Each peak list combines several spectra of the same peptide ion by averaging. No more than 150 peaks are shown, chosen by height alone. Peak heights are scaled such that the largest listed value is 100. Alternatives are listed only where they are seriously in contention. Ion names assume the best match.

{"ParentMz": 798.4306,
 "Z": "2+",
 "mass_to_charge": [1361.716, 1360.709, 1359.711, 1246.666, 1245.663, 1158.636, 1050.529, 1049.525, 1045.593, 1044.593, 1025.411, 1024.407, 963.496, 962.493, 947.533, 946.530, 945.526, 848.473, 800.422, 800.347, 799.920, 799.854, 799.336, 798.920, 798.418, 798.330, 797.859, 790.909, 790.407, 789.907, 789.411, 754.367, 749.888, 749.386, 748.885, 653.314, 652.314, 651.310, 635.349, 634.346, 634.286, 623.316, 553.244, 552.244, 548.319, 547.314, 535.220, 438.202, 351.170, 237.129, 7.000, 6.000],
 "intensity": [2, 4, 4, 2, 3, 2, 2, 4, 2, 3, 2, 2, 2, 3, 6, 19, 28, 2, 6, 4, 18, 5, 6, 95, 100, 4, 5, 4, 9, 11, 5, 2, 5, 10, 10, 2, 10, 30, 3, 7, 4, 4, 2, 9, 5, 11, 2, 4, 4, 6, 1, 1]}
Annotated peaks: 547.31 (y5); 634.35 (y6 +S); 848.47 (y8 +TL); 945.53 (y9 +P); 1044.59 (y10 +V); 1158.64 (y11 +N); 1245.66 (y12 +S); 1359.71 (y13 +N); 748.89 (y14++ +H); 237.13 (b2 +VH); 351.17 (b3 +N); 438.20 (b4 +S); 552.24 (b5 +N); 651.31 (b6 +V); 962.49 (b9 +PTL); 1049.53 (b10 +S); 535.22 (b5-NH3); 634.29 (b6-NH3); 623.32 (a6); 789.41 (p-H2O++); 789.91 (p-NH3++); 798.42 (p++); 548.32 (y5 M+1); 553.24 (b5 M+1); 635.35 (y6 M+1); 652.31 (b6 M+1); 653.31 (b6 M+2); 749.39 (y14++ M+1); 749.89 (y14++ M+2); 790.41 (p-NH3++ M+1); 790.91 (p-NH3++ M+2); 798.92 (p++ M+1); 946.53 (y9 M+1); 947.53 (y9 M+2); 963.50 (b9 M+1); 1045.59 (y10 M+1); 1050.53 (b10 M+1); 1246.67 (y12 M+1); 1360.71 (y13 M+1); 1361.72 (y13 M+2)
First choice: VHNSNVPTLSPGFVK, 99%
Molecular formula: C72H114N20O21
Share of listed intensity explained: 89%

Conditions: Sample organism: Zea mays. Fragmentation = CID.